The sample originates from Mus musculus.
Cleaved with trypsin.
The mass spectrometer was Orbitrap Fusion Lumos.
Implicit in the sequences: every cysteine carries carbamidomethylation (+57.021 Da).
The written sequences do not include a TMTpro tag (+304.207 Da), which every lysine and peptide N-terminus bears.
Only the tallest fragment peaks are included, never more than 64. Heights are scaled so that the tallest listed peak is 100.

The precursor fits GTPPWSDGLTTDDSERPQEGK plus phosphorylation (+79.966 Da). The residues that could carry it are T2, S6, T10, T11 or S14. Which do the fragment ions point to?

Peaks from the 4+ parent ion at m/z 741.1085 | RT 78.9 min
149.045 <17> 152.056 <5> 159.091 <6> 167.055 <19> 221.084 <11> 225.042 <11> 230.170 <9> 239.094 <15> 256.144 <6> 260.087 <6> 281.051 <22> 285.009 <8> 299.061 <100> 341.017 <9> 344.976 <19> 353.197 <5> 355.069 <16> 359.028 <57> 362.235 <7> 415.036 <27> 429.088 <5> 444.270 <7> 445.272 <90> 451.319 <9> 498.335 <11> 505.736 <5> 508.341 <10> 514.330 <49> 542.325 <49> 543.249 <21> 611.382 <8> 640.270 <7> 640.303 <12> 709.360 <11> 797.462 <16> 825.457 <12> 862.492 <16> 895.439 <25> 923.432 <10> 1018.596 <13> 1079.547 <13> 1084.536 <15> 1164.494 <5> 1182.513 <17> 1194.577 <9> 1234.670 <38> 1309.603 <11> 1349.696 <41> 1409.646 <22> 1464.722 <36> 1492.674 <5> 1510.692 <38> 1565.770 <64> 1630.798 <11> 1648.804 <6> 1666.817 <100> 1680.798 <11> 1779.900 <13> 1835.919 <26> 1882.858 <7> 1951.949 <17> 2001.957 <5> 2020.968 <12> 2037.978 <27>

The fragment evidence, b2 at 543.249, b3 at 640.303 and b5 at 923.432, agrees with T2 but not with S6. Supporting ion data: b2 at 543.249, y12 at 1666.817 and y15 at 1951.949. Fit: T2, not T10. Fits T2, not T11: b2 at 543.249, y11 at 1565.770 and y12 at 1666.817. The site turns out to be T2: GT[Phospho]PPWSDGLTTDDSERPQEGK.

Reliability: very high
Peak assignments: y1 +K = 451.32; y2 +G = 508.34; y5 +PQE = 862.49; y6 +R = 1018.60; y8 +SE = 1234.67; y9 +D = 1349.70; y10 +D = 1464.72; y11 +T = 1565.77; y12 +T = 1666.82; y13 +L = 1779.90; y15 +DG = 1951.95; b1 +G = 362.24; b2 +T[Phospho] = 543.25; b3 +P = 640.30; b5 +PW = 923.43; b8 +SDG = 1182.51; y12-H2O = 1648.80; y16-H2O = 2020.97; b2-H3PO4 = 445.27; b3-H3PO4 = 542.33; b5-H3PO4 = 825.46; b8-H3PO4 = 1084.54; b8-H2O = 1164.49; b16-H3PO4 = 2001.96; a5 = 895.44; internal SDG = 260.09; internal PPWSDG = 640.27; immonium W = 159.09